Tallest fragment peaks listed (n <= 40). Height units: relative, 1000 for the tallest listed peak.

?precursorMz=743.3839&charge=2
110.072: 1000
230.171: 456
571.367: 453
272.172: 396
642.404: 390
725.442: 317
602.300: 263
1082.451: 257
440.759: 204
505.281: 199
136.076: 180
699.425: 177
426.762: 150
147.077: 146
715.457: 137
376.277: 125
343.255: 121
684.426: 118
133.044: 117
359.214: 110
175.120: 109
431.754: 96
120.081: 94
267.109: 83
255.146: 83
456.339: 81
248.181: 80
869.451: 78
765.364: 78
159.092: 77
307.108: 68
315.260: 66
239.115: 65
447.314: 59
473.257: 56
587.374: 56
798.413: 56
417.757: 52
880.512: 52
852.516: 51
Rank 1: [+229.1629]-LLN[+0.9840]ATHQ[+0.9840]IGC[+57.0215]Q (confidence 0.99)
Chemical formula: C60[13C]4H105N16[15N]O21S
Share of listed intensity explained: 59%
Bond coverage: 8 of 10
Source protein: Nicastrin (Ncstn, P57716)
Residues: 52-62
Taxon: Mus musculus
Precursor neutral mass: 1484.753 Da
Peaks accounted for:
110.072,H immonium
133.044,C(cam) immonium
147.077,y_1
230.171,whole tag
239.115,internal-TH
267.109,internal-HQ[+0.9840]
307.108,y_2
315.260,a_1
343.255,b_1
431.754,b_6-H2O++
440.759,b_6++
456.339,b_2
505.281,b_7++
571.367,b_3
642.404,b_4
725.442,b_5-H2O
852.516,a_6
880.512,b_6

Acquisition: This one is from Mus musculus. Recorded for this sample: strain: C57BL/6J; material: pancreatic islets.